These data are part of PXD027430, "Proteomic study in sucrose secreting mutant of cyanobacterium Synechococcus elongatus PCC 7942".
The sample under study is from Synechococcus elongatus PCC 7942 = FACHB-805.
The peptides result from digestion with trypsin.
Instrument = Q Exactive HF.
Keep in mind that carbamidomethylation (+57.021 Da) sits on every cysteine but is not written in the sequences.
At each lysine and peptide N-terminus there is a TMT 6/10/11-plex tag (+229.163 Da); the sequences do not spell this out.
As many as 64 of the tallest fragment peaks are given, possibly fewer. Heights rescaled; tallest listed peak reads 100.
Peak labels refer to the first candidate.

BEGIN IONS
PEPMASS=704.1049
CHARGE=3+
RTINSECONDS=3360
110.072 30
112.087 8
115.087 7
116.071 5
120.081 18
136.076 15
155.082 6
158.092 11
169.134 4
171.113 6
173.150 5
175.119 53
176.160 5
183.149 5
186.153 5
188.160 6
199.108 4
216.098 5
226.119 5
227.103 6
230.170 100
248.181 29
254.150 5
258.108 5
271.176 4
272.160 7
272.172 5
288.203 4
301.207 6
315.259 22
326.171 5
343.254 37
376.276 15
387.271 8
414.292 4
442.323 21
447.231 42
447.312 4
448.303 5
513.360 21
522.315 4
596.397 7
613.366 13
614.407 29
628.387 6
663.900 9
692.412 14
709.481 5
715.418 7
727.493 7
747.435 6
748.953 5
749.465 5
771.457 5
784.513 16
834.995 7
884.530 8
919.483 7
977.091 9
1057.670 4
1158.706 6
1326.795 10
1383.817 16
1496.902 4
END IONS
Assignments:
112.087 → immonium R-17
155.082 → internal GP
158.092 → y1-17
171.113 → internal VA
175.119 → y1
199.108 → internal PE-28
226.119 → internal GPA
227.103 → internal PE
230.170 → intact tag
254.150 → internal VAT-18
271.176 → y2-17
272.160 → internal VAT
288.203 → y2
315.259 → a1
326.171 → internal PEV
343.254 → b1
387.271 → y3
442.323 → b2
513.360 → b3
596.397 → b4-18
613.366 → y5
614.407 → b4
663.900 → y10(2+)
692.412 → y11(2+)
709.481 → b5-18
727.493 → b5
748.953 → y12(2+)
784.513 → b6
834.995 → y14(2+)
884.530 → y15(2+)
1158.706 → y8
1326.795 → y10
1383.817 → y11
1496.902 → y12
Best match: IVATIGPATSKPEVLR 99%
Mods: only the fixed ones
Monoisotopic mass: 2109.2927 Da
Matched intensity: 64%
Backbone bonds with an ion: 11 of 15
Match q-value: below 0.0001
Protein match: Pyruvate kinase (Synpcc7942_0098, Q31S39)
Location: 12-27
Precursor neutral mass: 2109.293 Da